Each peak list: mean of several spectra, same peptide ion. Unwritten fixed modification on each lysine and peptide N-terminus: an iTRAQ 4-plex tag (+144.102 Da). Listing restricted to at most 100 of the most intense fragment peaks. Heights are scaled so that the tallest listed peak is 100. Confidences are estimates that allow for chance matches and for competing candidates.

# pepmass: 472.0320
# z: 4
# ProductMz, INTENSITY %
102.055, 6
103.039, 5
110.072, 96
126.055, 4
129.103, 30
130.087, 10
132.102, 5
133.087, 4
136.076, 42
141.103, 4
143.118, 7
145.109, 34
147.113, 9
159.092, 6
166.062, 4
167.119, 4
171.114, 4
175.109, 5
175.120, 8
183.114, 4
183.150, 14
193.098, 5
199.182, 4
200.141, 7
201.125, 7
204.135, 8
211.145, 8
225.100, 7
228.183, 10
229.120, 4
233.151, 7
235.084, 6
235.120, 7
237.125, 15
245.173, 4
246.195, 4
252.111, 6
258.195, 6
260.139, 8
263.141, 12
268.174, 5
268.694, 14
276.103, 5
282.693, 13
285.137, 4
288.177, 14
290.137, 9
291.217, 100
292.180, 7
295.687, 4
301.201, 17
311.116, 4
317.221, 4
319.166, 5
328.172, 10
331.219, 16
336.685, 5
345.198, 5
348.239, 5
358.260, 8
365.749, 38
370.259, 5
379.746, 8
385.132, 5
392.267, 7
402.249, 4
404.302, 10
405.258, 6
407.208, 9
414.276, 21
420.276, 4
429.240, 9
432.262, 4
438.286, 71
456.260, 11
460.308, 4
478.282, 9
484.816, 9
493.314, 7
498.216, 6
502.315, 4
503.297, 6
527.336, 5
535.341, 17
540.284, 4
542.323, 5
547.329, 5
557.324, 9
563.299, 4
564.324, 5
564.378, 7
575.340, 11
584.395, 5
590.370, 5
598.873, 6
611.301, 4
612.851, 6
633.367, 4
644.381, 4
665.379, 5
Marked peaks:
y1	291.217
immonium H	110.072
y2	438.286
tag ion	145.109
b3 2+	331.219
y3 2+	288.177
b2 2+	282.693
y3	575.340
b6 2+	484.816
b4 2+	379.746
b2	564.378
b1	292.180
y9 2+	612.851
b8 2+	598.873
internal-PPPI	405.258
y4 2+	345.198
y4-NH3 2+	336.685
y8 2+	564.324
y2-H2O	420.276
internal-PPPILD	633.367
Shortlist:
1. FKPPPILDNHFK, probability 99%
Modified residues: only the fixed ones | Monoisotopic mass: 1884.0987 Da | Explained intensity: 40% | Order not shown by the fragments: P5-I6, L7-D8

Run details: Origin (species): Plasmodium falciparum. Frag. method: HCD.